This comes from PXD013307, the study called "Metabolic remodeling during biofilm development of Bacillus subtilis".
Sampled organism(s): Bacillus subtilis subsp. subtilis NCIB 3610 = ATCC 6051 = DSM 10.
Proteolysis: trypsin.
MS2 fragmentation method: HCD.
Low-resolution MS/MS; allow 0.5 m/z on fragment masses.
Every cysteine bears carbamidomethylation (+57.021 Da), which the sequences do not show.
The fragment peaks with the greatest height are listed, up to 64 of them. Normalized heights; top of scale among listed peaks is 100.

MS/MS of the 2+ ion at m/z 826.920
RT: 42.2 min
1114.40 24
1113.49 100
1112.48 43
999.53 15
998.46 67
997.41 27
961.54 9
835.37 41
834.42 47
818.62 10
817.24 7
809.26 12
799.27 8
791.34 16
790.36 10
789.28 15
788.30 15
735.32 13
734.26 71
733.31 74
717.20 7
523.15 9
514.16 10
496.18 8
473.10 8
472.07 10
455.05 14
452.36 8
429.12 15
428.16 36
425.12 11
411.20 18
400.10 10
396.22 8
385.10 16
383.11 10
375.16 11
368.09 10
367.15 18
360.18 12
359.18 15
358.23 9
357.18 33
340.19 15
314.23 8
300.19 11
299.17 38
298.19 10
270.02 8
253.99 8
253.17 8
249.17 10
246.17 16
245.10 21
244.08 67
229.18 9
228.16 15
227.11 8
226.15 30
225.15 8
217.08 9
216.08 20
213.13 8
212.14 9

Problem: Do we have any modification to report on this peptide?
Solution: Modifications to report: none.

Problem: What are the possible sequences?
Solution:
1. AINELDYTPNYLAR, probability 99%

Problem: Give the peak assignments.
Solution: y(3) = 359.18, y(6) = 733.31, y(7) = 834.42, y(8) = 997.41, y(9) = 1112.48, b(3) = 299.17, b(4) = 428.16, y(2)-18 = 228.16, y(7)-17 = 817.24, b(4)-17 = 411.20, b(5)-18 = 523.15, b(10)-18 = 1113.49, a(4) = 400.10, y(13)(2+) or a(7) = 791.34, b(4) isotope = 429.12, b(10)-18 isotope = 1114.40

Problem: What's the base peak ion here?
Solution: The peak at m/z 1113.49 comes from b(10)-18, that is, the first 10 residues (AINELDYTPN), charge 1+ after loss of water.

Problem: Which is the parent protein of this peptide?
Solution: NTD biosynthesis operon regulator NtdR (ntdR, O07567), residues 39 to 52.

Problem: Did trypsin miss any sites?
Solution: No site was missed.